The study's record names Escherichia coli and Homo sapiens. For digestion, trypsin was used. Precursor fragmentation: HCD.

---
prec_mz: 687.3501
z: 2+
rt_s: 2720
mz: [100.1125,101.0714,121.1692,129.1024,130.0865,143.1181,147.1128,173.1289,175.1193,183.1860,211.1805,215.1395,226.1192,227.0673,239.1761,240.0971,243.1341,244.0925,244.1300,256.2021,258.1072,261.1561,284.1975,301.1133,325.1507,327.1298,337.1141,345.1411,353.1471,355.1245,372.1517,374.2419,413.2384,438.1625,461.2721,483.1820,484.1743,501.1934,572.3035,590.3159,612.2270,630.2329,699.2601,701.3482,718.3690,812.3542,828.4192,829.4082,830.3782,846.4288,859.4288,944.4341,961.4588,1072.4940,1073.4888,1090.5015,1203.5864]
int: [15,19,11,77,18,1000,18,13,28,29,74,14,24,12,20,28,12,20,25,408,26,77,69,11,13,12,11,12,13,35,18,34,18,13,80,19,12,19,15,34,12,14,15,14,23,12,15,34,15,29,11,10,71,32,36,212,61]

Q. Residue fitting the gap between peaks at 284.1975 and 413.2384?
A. The match is glutamate (E): gap 129.0409, residue mass 129.0426.

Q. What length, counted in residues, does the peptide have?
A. 11 residues in total.

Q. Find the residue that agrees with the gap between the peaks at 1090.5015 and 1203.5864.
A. For a gap of 113.0849, the match is leucine or isoleucine (L/I), with residue mass 113.0841.

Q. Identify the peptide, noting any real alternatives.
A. (cam)-IIEDQQESLNK
ID confidence: fairly confident, 85%

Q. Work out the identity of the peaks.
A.
- immonium Q, 101.0714
- y1-H2O, 129.1024
- y1-NH3, 130.0865
- a1, 143.1181
- y1, 147.1128
- internal IE-CO, 215.1395
- internal QE-H2O, 240.0971
- internal IE, 243.1341
- internal DQ, 244.0925
- y2-NH3, 244.1300
- a2, 256.2021
- internal QE, 258.1072
- y2, 261.1561
- b2, 284.1975
- internal QES-H2O, 327.1298
- internal QES, 345.1411
- internal DQQ, 372.1517
- y3, 374.2419
- b3, 413.2384
- y4, 461.2721
- internal EDQQ, 501.1934
- y5-H2O, 572.3035
- y5, 590.3159
- y6-NH3, 701.3482
- y6, 718.3690
- y7-H2O, 828.4192
- y7-NH3, 829.4082
- y7, 846.4288
- y8-NH3, 944.4341
- y8, 961.4588
- y9-H2O, 1072.4940
- y9-H2O isotope, 1073.4888
- y9, 1090.5015
- y10, 1203.5864

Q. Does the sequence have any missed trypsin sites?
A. Missed cleavages: none.